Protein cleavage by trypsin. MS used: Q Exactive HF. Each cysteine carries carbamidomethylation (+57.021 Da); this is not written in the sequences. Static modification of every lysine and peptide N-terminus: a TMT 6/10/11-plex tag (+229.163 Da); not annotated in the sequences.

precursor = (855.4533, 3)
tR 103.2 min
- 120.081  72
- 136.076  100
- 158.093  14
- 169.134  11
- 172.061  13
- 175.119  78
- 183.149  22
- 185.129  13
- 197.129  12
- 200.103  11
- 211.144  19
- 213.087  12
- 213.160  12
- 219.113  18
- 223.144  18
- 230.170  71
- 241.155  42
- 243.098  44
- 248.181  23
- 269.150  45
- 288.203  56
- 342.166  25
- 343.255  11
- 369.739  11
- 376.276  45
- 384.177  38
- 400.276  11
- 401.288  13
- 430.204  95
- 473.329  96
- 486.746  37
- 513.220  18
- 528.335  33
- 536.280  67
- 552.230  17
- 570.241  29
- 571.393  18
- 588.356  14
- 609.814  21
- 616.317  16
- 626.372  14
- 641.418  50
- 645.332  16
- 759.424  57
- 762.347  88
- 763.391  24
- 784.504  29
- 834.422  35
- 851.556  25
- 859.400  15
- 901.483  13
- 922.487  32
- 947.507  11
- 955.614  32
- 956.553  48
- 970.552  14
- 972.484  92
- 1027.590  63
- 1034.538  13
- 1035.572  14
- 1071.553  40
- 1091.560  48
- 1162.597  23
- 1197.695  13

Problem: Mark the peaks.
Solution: 175.12 [y1 +R] | 616.32 [y5] | 763.39 [y6 +F] | 834.42 [y7 +A] | 947.51 [y8 +L] | 1034.54 [y9 +S] | 1091.56 [y10 +G] | 1162.60 [y11 +A] | 762.35 [b5] | 859.40 [b6 +P] | 972.48 [b7 +L] | 1071.55 [b8 +V] | 158.09 [y1-NH3] | 120.08 [imm. F] | 230.17 [tag ion]

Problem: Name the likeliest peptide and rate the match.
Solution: QDSSDPLVFALAGSLAFAQQNR
Match confidence: 90%
Also possible: none close